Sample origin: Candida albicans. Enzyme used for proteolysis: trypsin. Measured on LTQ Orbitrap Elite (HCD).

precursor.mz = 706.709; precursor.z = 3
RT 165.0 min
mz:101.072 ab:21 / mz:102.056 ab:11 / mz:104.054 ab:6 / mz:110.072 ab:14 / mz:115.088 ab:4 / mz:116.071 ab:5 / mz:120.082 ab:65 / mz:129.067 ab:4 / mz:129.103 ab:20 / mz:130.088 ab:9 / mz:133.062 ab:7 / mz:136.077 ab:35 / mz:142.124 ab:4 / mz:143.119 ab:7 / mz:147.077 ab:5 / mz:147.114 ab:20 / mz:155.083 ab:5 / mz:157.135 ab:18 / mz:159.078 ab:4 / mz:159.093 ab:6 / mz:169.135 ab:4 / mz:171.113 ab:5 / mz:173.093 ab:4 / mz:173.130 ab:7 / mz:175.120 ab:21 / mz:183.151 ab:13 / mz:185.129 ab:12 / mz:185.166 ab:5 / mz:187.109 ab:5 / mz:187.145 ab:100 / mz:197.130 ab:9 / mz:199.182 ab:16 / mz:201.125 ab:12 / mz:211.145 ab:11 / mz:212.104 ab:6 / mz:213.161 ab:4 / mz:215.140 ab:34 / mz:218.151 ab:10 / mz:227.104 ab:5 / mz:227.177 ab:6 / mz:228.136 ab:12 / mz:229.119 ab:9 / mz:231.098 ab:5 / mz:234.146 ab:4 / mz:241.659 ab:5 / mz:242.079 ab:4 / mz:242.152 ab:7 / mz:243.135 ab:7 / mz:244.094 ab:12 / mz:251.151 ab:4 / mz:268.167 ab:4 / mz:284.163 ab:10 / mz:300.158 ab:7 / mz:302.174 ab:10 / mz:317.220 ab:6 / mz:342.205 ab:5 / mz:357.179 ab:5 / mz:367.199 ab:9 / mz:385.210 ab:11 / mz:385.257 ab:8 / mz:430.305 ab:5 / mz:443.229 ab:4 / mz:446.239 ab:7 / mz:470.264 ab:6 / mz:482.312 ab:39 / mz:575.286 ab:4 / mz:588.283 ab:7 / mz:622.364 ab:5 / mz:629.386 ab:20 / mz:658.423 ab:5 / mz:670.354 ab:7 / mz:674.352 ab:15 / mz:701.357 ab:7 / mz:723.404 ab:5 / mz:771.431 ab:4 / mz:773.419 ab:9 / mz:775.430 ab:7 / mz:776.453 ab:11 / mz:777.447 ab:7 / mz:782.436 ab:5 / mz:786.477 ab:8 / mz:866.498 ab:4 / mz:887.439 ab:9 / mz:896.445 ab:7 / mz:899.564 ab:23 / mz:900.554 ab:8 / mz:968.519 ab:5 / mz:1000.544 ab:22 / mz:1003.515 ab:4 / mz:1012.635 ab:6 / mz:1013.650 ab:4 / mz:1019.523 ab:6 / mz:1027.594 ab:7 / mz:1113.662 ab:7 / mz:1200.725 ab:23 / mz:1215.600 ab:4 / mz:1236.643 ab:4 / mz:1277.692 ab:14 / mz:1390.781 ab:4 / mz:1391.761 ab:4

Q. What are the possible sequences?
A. SSYLHIGELVDQFFPPIR
Confidence: confident

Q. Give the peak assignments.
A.
120.082,imm F
482.312,y4
136.077,imm Y
101.072,imm Q
175.120,y1
629.386,y5
110.072,imm H
102.056,imm E
776.453,y6
887.439,b8
385.257,y3
701.357,b6
300.158,int IGE
588.283,b5
1019.523,y8
241.659,y4²⁺
342.205,int ELV
147.077,a2

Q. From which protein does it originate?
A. Phosphatidate phosphatase (SMP2, Q5ALW4), residues 506 to 523.

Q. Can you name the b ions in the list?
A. b5, b6 and b8.

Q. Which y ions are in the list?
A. y1, y3, y4, y5, y6 and y8.

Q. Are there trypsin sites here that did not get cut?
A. None were missed.